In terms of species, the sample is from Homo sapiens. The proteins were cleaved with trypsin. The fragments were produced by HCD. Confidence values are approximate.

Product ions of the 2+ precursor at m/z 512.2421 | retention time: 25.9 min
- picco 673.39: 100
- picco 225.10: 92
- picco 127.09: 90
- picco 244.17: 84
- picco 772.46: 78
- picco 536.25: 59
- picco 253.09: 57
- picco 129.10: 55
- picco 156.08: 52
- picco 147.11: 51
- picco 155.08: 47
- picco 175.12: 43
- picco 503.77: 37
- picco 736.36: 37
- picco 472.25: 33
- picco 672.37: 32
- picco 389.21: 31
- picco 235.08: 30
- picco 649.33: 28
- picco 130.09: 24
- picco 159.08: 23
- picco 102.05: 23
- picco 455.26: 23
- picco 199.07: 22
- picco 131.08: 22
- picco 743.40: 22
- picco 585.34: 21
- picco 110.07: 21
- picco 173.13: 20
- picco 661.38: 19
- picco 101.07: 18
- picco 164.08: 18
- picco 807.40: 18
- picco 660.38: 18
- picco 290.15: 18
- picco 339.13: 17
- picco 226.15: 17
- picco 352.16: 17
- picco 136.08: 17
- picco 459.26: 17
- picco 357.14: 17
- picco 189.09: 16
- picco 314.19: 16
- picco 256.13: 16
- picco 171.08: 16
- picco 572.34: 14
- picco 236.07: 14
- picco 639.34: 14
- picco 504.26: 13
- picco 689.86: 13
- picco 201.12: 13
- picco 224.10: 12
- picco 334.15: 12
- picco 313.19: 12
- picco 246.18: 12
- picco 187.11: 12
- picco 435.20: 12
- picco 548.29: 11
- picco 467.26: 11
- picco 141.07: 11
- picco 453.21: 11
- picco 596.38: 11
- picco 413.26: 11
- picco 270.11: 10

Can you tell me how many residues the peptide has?
It has 9 residues.

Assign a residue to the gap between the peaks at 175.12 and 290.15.
The two peaks differ by 115.03; this matches aspartate (D), residue mass 115.03.

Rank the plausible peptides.
1) ESASLM(ox)VDR (99%)

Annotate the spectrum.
[(175.12, "y1"), (290.15, "y2"), (389.21, "y3"), (536.25, "y4"), (649.33, "y5"), (736.36, "y6"), (807.40, "y7"), (472.25, "y4-CH4SO"), (585.34, "y5-CH4SO"), (672.37, "y6-CH4SO"), (743.40, "y7-CH4SO"), (199.07, "b2-H2O"), (270.11, "b3-H2O"), (357.14, "b4-H2O"), (102.05, "a1"), (189.09, "a2")]

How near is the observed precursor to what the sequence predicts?
With a calculated m/z of 512.2424, the error comes to -0.6 ppm.